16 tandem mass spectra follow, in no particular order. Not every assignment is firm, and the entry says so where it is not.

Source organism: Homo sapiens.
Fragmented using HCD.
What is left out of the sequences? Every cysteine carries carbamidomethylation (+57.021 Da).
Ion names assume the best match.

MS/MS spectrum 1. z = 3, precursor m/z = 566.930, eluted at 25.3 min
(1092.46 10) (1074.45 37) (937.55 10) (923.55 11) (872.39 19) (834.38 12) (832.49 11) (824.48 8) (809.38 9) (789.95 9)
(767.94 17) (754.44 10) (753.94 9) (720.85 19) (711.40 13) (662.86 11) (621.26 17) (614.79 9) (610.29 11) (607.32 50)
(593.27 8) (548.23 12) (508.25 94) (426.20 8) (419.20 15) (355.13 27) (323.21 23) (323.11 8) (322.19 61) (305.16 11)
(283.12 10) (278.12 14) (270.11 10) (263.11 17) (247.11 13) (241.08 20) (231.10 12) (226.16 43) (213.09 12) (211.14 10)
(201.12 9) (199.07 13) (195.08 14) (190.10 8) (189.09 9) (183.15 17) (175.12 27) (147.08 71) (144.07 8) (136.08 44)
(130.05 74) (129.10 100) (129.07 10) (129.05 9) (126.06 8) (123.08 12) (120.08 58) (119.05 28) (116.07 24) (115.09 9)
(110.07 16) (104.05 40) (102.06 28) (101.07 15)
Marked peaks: a1+ 102.06 | Imm-F 120.08 | y1+ 175.12 | a2+ 231.10 | b2-H2O+ 241.08 | y2-NH3+ 305.16 | y2+ 322.19 | b3-H2O+ 355.13 | internal RFD 419.20 | y4+ 508.25 | y5+ 607.32 | b5-H2O+ 610.29 | y12++ 720.85 | y7+ 809.38 | b7-H2O+ 872.39 | b9-H2O+ 1074.45 | b9+ 1092.46
Top hit: EENVRFDSDVGEFR (prob. 0.90)
Molecular formula: C72H107N21O27

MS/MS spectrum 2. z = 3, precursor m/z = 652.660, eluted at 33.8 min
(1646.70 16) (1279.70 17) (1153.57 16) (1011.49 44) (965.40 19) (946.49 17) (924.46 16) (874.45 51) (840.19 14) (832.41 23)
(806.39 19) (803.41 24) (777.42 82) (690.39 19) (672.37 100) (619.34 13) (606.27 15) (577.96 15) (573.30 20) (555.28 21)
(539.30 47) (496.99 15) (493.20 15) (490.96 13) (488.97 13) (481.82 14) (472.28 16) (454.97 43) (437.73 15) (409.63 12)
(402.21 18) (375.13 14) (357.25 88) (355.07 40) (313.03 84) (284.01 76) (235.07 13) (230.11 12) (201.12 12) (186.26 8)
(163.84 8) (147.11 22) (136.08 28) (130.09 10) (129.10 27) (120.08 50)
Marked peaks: Imm-F 120.08 | y1-H2O+ 129.10 | y1-NH3+ 130.09 | y1+ 147.11 | internal TQ 230.11 | internal SM(ox) 235.07 | y3+ 357.25 | b7++ 402.21 | b8++ 437.73 | y4+ 472.28 | b5+ 573.30 | y5+ 619.34 | b6+ 672.37 | y6+ 690.39 | y7+ 777.42 | b7+ 803.41 | b8+ 874.45 | y8+ 924.46 | y9+ 1011.49 | y11+ 1153.57
Top hit: KQSTQVMAASM(ox)SAFDPLK (prob. 0.99)
Molecular formula: C83H138N22O28S2

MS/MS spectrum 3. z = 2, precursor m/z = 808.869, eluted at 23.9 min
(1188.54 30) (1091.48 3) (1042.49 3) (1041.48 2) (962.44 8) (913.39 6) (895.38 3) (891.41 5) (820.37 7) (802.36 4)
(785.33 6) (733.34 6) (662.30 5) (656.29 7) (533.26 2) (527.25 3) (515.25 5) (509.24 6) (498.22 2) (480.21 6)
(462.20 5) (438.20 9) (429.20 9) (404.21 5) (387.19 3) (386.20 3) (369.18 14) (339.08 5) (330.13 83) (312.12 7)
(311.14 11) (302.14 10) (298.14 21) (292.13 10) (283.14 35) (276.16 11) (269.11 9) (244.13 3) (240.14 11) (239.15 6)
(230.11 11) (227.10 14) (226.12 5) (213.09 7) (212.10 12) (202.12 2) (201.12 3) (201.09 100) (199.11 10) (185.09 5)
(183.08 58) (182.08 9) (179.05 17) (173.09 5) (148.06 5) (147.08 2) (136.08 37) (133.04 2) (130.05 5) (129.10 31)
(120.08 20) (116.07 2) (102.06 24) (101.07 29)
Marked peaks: Imm-Q 101.07 | a1+ 102.06 | b1+ 130.05 | y1+ 148.06 | a2+ 173.09 | b2-H2O+ 183.08 | internal PE-CO 199.11 | b2+ 201.09 | internal AAS-H2O 212.10 | internal PE 227.10 | internal AAS 230.11 | y2+ 276.16 | internal PEA 298.14 | a3+ 302.14 | b3-H2O+ 312.12 | b3+ 330.13 | internal PEAA 369.18 | y3-H2O+ 386.20 | y3-NH3+ 387.19 | y3+ 404.21 | b4+ 429.20 | y4-H2O+ 515.25 | internal PEAASA 527.25 | y4+ 533.26 | y5+ 662.30 | y6+ 733.34 | y7-H2O+ 802.36 | y7+ 820.37 | y8+ 891.41 | y9+ 962.44 | y10+ 1091.48 | y11+ 1188.54
Top hit: (ac)-SAEVPEAASAEEQKE (prob. 0.99)
Molecular formula: C66H105N17O30

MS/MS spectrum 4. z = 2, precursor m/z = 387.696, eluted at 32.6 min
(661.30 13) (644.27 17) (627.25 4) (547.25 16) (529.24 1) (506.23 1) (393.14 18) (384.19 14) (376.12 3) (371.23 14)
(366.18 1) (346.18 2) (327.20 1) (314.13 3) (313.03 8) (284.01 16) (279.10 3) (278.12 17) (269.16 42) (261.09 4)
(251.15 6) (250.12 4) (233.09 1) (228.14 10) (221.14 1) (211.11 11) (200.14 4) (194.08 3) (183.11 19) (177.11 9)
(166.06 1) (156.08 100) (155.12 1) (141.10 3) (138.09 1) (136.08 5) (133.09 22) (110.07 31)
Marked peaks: Imm-H 110.07 | Imm-Y 136.08 | y1+ 156.08 | a2+ 200.14 | b2-NH3+ 211.11 | b2+ 228.14 | internal NY-CO 250.12 | y2-H2O+ 251.15 | y2+ 269.16 | internal NY 278.12 | internal YD 279.10 | y3-H2O+ 366.18 | y3+ 384.19 | internal NYD 393.14 | b4+ 506.23 | y4-H2O+ 529.24 | y4+ 547.25 | y5-NH3+ 644.27 | y5+ 661.30
Top hit: LNYDIH (prob. 0.99)
Molecular formula: C35H51N9O11

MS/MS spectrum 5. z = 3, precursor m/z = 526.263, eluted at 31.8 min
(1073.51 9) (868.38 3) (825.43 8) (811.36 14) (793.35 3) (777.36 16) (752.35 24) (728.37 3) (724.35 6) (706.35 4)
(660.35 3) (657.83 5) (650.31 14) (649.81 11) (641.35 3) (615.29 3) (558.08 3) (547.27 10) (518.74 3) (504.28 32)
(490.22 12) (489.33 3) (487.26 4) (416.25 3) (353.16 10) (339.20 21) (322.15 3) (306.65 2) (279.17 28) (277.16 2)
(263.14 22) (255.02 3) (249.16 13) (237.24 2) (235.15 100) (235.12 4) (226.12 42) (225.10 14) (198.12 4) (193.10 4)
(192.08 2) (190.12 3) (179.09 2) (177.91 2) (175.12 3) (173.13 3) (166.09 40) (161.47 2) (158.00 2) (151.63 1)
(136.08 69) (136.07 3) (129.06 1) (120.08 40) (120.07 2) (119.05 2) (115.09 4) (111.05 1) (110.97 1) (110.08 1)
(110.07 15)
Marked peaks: Imm-H 110.07 | Imm-F 120.08 | Imm-Y 136.08 | y1+ 166.09 | internal PQ-CO 198.12 | internal SH 225.10 | internal PQ 226.12 | internal HP 235.12 | a2+ 235.15 | b2+ 263.14 | y2+ 279.17 | internal HPS 322.15 | internal PQL 339.20 | internal SHQ 353.16 | y4-NH3+ 487.26 | internal SHQH 490.22 | y4+ 504.28 | internal PSHPQ 547.27 | b5+ 615.29 | y5+ 641.35 | b11++ 649.81 | b11++ isotope 650.31 | y11++ 657.83 | internal PSHPQL 660.35 | b12++ 706.35 | a6+ 724.35 | b6+ 752.35 | y7+ 825.43
Top hit: YVSHQHPSHPQLF (prob. 0.99)
Molecular formula: C73H101N21O19

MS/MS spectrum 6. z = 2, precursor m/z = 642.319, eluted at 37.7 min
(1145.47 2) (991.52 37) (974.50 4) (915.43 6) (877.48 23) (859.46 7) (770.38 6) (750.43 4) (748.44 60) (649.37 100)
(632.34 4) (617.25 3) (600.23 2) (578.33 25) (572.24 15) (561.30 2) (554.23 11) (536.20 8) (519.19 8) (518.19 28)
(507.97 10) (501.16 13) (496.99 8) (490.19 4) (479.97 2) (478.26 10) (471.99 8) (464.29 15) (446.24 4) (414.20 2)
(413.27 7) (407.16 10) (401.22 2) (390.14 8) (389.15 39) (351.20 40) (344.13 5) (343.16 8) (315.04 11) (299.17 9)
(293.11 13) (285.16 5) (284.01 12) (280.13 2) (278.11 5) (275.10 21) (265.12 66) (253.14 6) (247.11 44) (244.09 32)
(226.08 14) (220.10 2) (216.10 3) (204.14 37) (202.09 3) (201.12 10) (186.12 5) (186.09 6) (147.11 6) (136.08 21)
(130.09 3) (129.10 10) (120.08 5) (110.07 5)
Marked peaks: Imm-F 120.08 | y1-H2O+ 129.10 | y1-NH3+ 130.09 | Imm-Y 136.08 | y1+ 147.11 | internal AN 186.09 | y2-H2O+ 186.12 | y2+ 204.14 | internal NE-CO 216.10 | internal NE-H2O 226.08 | internal NE 244.09 | a2+ 265.12 | b2-H2O+ 275.10 | internal YN 278.11 | internal VAN 285.16 | b2+ 293.11 | internal ANL 299.17 | internal NEV 343.16 | y3+ 351.20 | b3-H2O+ 389.15 | b3+ 407.16 | internal NEVA 414.20 | internal ANLF 446.24 | y4+ 464.29 | b4-H2O+ 518.19 | b4+ 536.20 | y5-NH3+ 561.30 | y5+ 578.33 | b5-H2O+ 617.25 | y6-NH3+ 632.34 | y6+ 649.37 | y7+ 748.44 | y8+ 877.48 | b8-H2O+ 915.43 | y9-NH3+ 974.50 | y9+ 991.52
Top hit: EYNEVANLFGK (prob. 0.99)
Molecular formula: C58H86N14O19

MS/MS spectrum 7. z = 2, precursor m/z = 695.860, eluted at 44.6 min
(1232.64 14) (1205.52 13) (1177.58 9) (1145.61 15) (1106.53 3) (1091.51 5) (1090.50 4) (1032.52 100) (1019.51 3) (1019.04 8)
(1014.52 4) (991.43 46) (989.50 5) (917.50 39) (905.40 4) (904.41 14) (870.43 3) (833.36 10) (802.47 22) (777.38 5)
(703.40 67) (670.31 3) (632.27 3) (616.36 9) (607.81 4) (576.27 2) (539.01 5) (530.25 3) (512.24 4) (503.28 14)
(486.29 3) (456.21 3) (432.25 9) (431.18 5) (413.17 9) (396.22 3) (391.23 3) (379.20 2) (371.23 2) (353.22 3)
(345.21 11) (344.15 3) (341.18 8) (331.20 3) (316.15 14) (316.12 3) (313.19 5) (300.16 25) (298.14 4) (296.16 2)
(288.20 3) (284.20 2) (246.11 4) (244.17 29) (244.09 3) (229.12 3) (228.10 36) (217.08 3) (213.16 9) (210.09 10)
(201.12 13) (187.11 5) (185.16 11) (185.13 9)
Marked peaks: internal LA 185.13 | internal VS 187.11 | internal SL 201.12 | b3-H2O+ 228.10 | internal LD 229.12 | y2+ 244.17 | b3+ 246.11 | internal SLD-H2O 298.14 | internal SLD 316.15 | b4-H2O+ 341.18 | internal LDD 344.15 | y3+ 345.21 | internal VSLA 371.23 | internal SLDD 431.18 | y4+ 432.25 | b5-H2O+ 456.21 | y5+ 503.28 | y12-H2O++ 607.81 | y6+ 616.36 | b7-H2O+ 670.31 | y7+ 703.40 | y8+ 802.47 | y9+ 917.50 | y10+ 1032.52 | y11+ 1145.61 | y12+ 1232.64
Top hit: ASSLDDVSLASTPK (prob. 0.99)
Molecular formula: C58H99N15O24

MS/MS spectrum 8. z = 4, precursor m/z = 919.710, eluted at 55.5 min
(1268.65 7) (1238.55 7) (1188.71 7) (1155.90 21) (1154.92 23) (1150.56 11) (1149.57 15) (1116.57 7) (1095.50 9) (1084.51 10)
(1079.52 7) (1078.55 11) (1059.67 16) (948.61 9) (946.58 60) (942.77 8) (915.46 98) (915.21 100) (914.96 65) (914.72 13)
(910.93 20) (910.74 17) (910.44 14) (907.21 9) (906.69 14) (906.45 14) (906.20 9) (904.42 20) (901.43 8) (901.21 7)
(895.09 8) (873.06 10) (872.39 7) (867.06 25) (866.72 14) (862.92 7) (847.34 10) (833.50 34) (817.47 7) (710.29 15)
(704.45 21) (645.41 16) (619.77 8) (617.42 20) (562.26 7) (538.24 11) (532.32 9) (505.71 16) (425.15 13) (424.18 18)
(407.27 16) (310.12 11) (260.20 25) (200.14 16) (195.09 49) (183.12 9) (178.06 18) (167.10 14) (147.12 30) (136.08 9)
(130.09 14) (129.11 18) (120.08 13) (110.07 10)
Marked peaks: Imm-H 110.07 | Imm-F 120.08 | Imm-Y 136.08 | b4+ 562.26 | precursor-H2O++++ 915.21 | precursor-NH3++++ 915.46
Top hit: (ac)-LGWYTTGGPPDPSDIHVHKQVCEIIESPLFLK (prob. 0.55) / GFQPQAYERPQKHSTLHYDTGLPQDFTGDTLK (prob. 0.05)

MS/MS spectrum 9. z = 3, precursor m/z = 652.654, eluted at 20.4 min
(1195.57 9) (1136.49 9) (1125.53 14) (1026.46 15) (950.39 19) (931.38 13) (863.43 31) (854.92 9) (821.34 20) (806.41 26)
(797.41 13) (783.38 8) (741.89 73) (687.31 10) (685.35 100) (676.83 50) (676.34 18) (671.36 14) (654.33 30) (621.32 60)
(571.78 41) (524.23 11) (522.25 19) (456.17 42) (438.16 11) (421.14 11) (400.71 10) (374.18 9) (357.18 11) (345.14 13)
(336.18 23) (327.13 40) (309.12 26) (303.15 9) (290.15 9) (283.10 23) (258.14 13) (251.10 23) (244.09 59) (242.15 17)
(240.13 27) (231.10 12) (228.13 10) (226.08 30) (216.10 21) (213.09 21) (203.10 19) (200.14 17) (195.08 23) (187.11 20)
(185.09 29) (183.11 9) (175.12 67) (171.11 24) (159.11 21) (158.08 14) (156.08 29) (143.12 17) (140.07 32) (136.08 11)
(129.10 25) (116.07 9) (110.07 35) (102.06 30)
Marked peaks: a1+ 102.06 | y1+ 175.12 | internal QV-CO 200.14 | a2+ 203.10 | b2-H2O+ 213.09 | internal TN 216.10 | internal NE-H2O 226.08 | internal QV 228.13 | b2+ 231.10 | internal IQ 242.15 | internal NE 244.09 | y2+ 290.15 | b3-H2O+ 327.13 | y5++ 336.18 | b3+ 345.14 | internal NEI 357.18 | y6++ 400.71 | b4-H2O+ 456.17 | y8++ 522.25 | y9++ 571.78 | y10++ 621.32 | y5-NH3+ 654.33 | y5+ 671.36 | y11-H2O++ 676.34 | y11-NH3++ 676.83 | y11++ 685.35 | y12++ 741.89 | y6-NH3+ 783.38 | y13-H2O++ 797.41 | y13++ 806.41 | y14-NH3++ 854.92 | y14++ 863.43 | y8-NH3+ 1026.46 | y9-NH3+ 1125.53
Top hit: ETNEIQVVNEEPQRDR (prob. 0.99)
Molecular formula: C79H130N26O32

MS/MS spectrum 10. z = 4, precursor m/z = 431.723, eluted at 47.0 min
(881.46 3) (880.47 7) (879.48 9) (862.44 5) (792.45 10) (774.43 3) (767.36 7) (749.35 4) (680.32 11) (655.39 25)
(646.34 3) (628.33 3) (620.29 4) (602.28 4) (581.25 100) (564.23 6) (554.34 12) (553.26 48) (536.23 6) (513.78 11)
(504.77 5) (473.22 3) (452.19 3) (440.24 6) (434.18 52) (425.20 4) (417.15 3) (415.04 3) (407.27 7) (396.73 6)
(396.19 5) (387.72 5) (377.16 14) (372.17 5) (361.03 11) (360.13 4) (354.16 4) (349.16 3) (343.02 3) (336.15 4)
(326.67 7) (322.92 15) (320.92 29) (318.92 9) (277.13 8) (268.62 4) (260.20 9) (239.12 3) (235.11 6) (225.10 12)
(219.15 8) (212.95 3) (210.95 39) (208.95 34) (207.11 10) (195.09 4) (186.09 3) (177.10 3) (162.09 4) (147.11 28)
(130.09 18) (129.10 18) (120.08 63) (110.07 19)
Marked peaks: Imm-H 110.07 | Imm-F 120.08 | y1-H2O+ 129.10 | y1-NH3+ 130.09 | y1+ 147.11 | internal HG 195.09 | internal FS-CO 207.11 | internal SH 225.10 | internal FS 235.11 | internal HT 239.12 | y2+ 260.20 | internal FSH-H2O 354.16 | internal FSH 372.17 | b3-H2O+ 377.16 | y6-H2O++ 387.72 | internal TFF 396.19 | y6++ 396.73 | y3+ 407.27 | b4-H2O+ 434.18 | y7++ 440.24 | b4+ 452.19 | internal FSHT 473.22 | y8-H2O++ 504.77 | y8++ 513.78 | y4+ 554.34 | b5-H2O+ 581.25 | y10-NH3++ 628.33 | y5+ 655.39 | b6-H2O+ 680.32 | y6-H2O+ 774.43 | y6+ 792.45 | precursor++ 862.44 | y7+ 879.48
Top hit: EQHGFVFSHTFFIK (prob. 0.99)
Molecular formula: C84H114N20O20

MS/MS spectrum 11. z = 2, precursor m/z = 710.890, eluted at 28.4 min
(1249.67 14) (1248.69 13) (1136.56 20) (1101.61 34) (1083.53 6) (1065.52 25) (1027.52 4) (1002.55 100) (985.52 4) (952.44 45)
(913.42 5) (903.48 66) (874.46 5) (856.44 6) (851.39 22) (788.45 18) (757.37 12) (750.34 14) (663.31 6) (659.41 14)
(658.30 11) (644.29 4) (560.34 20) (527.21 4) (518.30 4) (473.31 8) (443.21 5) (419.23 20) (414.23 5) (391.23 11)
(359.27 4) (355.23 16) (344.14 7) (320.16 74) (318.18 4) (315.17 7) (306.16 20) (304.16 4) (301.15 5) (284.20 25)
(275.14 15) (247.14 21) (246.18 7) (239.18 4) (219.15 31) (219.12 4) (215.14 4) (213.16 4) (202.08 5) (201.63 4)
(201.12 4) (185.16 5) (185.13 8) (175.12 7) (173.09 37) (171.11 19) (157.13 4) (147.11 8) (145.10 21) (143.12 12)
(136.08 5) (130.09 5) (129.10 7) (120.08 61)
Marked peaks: Imm-F 120.08 | y1-H2O+ 129.10 | y1-NH3+ 130.09 | a2+ 145.10 | y1+ 147.11 | b2+ 173.09 | internal IV-CO 185.16 | internal SN 202.08 | internal IV 213.16 | internal FV-CO 219.15 | y2+ 246.18 | internal FV 247.14 | internal VSN 301.15 | internal SNI 315.17 | internal AFV 318.18 | b3+ 320.16 | internal VDE 344.14 | y3+ 359.27 | a4+ 391.23 | internal VSNI 414.23 | b4+ 419.23 | internal VVDE 443.21 | y4+ 473.31 | b5+ 518.30 | y5+ 560.34 | y6+ 659.41 | y7+ 788.45 | y8+ 903.48 | y9-NH3+ 985.52 | y9+ 1002.55 | y10+ 1101.61 | y11+ 1248.69
Top hit: TAFVVDEVSNIVK (prob. 0.99)
Molecular formula: C64H105N15O21

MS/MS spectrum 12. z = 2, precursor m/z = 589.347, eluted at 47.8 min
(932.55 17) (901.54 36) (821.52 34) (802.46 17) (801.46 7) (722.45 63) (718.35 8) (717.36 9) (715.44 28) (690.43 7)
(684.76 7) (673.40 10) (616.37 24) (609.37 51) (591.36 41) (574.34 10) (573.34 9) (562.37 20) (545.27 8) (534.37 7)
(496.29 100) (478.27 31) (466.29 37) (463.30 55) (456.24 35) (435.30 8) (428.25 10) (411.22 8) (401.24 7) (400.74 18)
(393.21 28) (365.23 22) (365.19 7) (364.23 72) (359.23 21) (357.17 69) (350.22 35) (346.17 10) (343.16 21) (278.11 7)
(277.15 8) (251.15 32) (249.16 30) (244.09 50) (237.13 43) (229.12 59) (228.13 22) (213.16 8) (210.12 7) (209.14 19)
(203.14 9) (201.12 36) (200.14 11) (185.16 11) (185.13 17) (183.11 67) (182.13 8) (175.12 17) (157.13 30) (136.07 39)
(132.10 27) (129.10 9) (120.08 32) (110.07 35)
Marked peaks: Imm-H 110.07 | y1+ 132.10 | y2-H2O+ 185.13 | a2+ 201.12 | y2+ 203.14 | internal VGA 228.13 | b2+ 229.12 | internal DQV 343.16 | internal IHV 350.22 | b3+ 357.17 | y4+ 359.23 | internal IIH 364.23 | a4+ 428.25 | b4+ 456.24 | internal VIIH 463.30 | y5+ 496.29 | y6+ 609.37 | y7+ 722.45 | b7-H2O+ 801.46 | y8+ 821.52 | y9-NH3+ 932.55
Top hit: LDQVIIHVGAL (prob. 0.99)
Molecular formula: C54H92N14O15

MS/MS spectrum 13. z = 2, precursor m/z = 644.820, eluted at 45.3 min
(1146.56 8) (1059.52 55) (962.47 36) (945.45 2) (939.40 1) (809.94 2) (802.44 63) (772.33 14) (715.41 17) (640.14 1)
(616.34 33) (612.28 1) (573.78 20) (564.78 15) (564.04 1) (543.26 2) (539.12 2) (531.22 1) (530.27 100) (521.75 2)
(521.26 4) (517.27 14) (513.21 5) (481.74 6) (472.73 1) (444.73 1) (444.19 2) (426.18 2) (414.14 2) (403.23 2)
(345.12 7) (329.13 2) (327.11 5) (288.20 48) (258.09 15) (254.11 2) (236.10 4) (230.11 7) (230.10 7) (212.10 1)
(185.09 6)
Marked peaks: internal SP 185.09 | b3-H2O+ 212.10 | internal PC-CO 230.10 | b3+ 230.11 | internal PC 258.09 | y2+ 288.20 | internal SPC-H2O 327.11 | internal SPC 345.12 | y3+ 403.23 | internal PCSV 444.19 | y8-H2O++ 472.73 | y8++ 481.74 | y4+ 517.27 | y9-H2O++ 521.26 | y9-NH3++ 521.75 | y9++ 530.27 | y10-H2O++ 564.78 | y10++ 573.78 | y5+ 616.34 | y6+ 715.41 | y7+ 802.44 | y8-NH3+ 945.45 | y8+ 962.47 | y9+ 1059.52 | y10+ 1146.56
Top hit: AASPCSVVNDLR (prob. 0.99)
Molecular formula: C52H89N17O19S

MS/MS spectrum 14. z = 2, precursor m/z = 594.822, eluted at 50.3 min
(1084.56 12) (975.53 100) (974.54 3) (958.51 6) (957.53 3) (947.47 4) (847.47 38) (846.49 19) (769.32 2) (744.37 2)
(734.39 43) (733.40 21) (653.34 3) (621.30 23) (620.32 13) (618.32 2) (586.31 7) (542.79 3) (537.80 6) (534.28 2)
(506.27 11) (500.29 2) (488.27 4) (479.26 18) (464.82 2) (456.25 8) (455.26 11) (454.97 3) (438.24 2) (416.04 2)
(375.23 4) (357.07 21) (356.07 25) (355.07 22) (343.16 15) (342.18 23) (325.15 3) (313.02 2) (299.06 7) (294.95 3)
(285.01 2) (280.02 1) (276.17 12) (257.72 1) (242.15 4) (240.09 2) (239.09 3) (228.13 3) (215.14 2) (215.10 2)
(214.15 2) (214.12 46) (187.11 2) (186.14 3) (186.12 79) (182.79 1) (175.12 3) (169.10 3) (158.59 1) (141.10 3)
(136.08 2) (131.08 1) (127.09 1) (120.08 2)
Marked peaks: y1+ 175.12 | a2+ 186.12 | b2+ 214.12 | internal VQ 228.13 | internal QI 242.15 | y2+ 276.17 | b3-NH3+ 325.15 | b3+ 342.18 | y3+ 375.23 | b4-NH3+ 438.24 | b4+ 455.26 | y8-H2O++ 479.26 | y8++ 488.27 | y4+ 506.27 | y9++ 537.80 | precursor-NH3++ 586.31 | y5+ 621.30 | y6+ 734.39 | y7+ 847.47 | y8-NH3+ 958.51 | y8+ 975.53
Top hit: NVQILN(deam)MVTR (prob. 0.99)
Molecular formula: C50H89N15O16S

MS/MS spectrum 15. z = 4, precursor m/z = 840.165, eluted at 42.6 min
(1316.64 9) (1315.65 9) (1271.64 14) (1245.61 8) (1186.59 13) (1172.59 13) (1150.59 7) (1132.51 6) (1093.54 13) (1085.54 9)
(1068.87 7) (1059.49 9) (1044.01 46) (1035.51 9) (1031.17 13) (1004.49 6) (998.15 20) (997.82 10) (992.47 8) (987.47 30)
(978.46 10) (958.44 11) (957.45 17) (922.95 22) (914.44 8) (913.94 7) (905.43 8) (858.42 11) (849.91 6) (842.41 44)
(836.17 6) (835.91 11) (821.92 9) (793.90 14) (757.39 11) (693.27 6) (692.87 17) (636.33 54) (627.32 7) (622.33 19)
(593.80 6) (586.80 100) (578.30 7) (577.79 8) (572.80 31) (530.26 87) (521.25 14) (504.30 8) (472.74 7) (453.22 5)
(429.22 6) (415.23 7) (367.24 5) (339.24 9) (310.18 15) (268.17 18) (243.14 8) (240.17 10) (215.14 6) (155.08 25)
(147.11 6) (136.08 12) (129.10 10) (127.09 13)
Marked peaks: a2+ 127.09 | y1-H2O+ 129.10 | Imm-Y 136.08 | y1+ 147.11 | b2+ 155.08 | internal TL 215.14 | a3+ 240.17 | internal LE 243.14 | b3+ 268.17 | y2+ 310.18 | a4+ 339.24 | b4+ 367.24 | internal SDLV 415.23 | b8++ 429.22 | internal VHTD 453.22 | b9++ 472.74 | b5+ 504.30 | b10-H2O++ 521.25 | b10++ 530.26 | b11-H2O++ 577.79 | b11++ 586.80 | y10++ 593.80 | b12-H2O++ 627.32 | b12++ 636.33 | b13++ 692.87 | b14++ 757.39 | y14++ 793.90 | b15++ 821.92 | precursor-NH3++++ 835.91 | precursor-NH3++++ isotope 836.17 | y7+ 842.41 | y15-NH3++ 849.91 | y15++ 858.42 | y16-H2O++ 913.94 | y16-NH3++ 914.44 | y16++ 922.95 | y8+ 957.45 | y17-H2O++ 978.46 | y17++ 987.47 | y26+++ 997.82 | y26+++ isotope 998.15 | y18-NH3++ 1035.51 | y18++ 1044.01 | b10+ 1059.49 | y9+ 1085.54 | y19++ 1093.54 | b11+ 1172.59 | y10+ 1186.59 | b12+ 1271.64 | y11+ 1315.65
Top hit: GPIVHTDHSDLVLEEEGTLETKDPTNGYYK (prob. 0.90)
Molecular formula: C147H225N37O53

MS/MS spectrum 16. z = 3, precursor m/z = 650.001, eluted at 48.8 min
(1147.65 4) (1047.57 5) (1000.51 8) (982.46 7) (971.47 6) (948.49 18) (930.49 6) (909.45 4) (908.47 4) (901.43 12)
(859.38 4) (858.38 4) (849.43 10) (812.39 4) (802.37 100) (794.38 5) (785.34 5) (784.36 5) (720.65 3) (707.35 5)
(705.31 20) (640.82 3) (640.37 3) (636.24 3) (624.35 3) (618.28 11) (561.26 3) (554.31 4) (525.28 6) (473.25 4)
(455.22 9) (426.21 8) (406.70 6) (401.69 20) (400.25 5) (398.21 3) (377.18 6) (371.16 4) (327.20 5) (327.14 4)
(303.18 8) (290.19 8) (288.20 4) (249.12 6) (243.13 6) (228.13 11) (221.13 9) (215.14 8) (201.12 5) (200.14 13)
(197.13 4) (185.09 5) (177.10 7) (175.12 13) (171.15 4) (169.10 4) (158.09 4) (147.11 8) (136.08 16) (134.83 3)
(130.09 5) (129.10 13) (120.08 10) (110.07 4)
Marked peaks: Imm-F 120.08 | y1-NH3+ 158.09 | y1+ 175.12 | internal PS 185.09 | internal VP 197.13 | a2+ 221.13 | b2+ 249.12 | y2+ 303.18 | internal PSGQ(deam) 371.16 | b3+ 377.18 | y7++ 401.69 | internal KWAS 473.25 | y4+ 561.26 | y5+ 618.28 | y6+ 705.31 | y7-H2O+ 784.36 | y7-NH3+ 785.34 | y7+ 802.37 | b7+ 849.43 | y8+ 901.43 | b8-H2O+ 930.49 | b8+ 948.49 | y9+ 1000.51
Top hit: TFQKWASVVVPSGQ(deam)EQR (prob. 0.85) / TFQKWASVVVPSGQEQ(deam)R (prob. 0.15)
Molecular formula: C87H134N24O27